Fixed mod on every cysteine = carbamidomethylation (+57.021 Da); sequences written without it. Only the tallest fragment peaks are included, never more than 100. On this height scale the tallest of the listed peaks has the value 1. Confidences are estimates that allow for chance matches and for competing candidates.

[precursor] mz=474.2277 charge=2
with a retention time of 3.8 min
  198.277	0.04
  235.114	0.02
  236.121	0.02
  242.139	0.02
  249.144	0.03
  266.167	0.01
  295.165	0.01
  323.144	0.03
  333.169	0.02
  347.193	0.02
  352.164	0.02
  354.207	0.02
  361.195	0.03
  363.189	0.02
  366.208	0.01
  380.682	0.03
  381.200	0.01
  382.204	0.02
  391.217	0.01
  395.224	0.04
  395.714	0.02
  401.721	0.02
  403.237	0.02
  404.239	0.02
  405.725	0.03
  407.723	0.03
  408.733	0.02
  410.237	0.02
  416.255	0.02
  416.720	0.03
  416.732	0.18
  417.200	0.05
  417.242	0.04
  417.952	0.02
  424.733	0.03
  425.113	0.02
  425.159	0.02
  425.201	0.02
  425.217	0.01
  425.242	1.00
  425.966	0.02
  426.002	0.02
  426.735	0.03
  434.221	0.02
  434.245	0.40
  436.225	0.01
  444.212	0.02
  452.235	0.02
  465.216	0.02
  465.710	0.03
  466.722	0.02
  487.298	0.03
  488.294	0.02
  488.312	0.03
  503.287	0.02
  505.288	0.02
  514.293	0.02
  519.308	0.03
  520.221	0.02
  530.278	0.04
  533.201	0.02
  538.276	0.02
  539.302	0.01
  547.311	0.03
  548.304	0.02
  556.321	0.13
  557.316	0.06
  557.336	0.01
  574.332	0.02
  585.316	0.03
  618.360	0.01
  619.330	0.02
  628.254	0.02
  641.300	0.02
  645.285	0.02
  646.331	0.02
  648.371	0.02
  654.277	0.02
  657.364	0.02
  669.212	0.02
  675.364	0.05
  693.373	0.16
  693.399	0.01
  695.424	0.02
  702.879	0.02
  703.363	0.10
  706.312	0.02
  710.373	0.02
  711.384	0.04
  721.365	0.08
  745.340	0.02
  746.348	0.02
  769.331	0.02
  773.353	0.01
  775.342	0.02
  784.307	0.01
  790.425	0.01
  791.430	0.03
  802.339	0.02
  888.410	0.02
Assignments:
- y3, 416.255
- y4, 487.298
- b5, 645.285
- b5++, 323.144
- b6, 773.353
- y5-H3PO4, 556.321
- y6-H3PO4, 693.373
- y6-H3PO4++, 347.193
- b3-H3PO4, 363.189
- b4-H3PO4, 434.221
- b5-H3PO4, 547.311
- b5-NH3, 628.254
- b6-H3PO4, 675.364
- a2, 266.167
- prec-H3PO4++, 425.242
- prec-NH3++, 465.710
Candidates, best first: {"RHS[+79.9663]ALQR": "confident"}
Modifications: phosphorylation on S3
Calculated monoisotopic mass: 946.4498 Da
Error: -9.5 ppm
Bond coverage: 4 of 6
Source protein: Kinesin-like protein KIF16B (KIF16B, Q96L93)
Position in protein: 1015-1021
Residues whose order the peaks leave open: R1-S3

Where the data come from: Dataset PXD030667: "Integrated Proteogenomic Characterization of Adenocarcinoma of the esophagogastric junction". This one is from Homo sapiens. Proteins were cut into peptides with trypsin. What were the spectra measured on? autoflex.